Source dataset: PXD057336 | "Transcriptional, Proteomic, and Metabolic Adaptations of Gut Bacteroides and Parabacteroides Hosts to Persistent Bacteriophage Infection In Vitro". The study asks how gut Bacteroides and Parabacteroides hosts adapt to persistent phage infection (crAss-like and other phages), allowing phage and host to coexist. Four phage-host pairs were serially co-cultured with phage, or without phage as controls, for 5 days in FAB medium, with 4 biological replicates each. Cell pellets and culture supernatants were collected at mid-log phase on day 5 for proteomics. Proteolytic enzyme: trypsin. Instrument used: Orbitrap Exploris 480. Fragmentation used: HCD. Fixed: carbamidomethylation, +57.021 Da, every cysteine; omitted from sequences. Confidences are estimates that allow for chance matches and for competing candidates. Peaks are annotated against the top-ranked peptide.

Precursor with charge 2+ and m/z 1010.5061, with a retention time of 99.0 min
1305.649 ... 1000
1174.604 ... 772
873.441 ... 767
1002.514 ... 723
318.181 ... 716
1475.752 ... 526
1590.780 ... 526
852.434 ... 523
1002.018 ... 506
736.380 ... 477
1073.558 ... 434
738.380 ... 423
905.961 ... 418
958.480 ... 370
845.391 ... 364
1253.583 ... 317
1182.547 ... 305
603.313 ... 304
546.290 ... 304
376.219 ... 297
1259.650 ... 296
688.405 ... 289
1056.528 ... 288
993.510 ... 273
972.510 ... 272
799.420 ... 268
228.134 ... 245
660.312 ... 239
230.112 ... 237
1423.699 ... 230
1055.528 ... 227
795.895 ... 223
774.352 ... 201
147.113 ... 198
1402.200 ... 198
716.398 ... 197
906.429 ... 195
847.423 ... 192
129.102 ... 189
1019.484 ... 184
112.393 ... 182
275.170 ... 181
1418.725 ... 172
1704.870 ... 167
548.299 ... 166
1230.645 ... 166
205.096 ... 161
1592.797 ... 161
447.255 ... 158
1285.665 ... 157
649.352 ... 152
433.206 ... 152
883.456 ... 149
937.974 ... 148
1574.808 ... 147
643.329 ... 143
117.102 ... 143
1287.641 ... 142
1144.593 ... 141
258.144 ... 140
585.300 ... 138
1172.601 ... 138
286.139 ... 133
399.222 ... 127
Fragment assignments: nothing assigned
Best candidate: no confident match
Precursor neutral mass: 2018.998 Da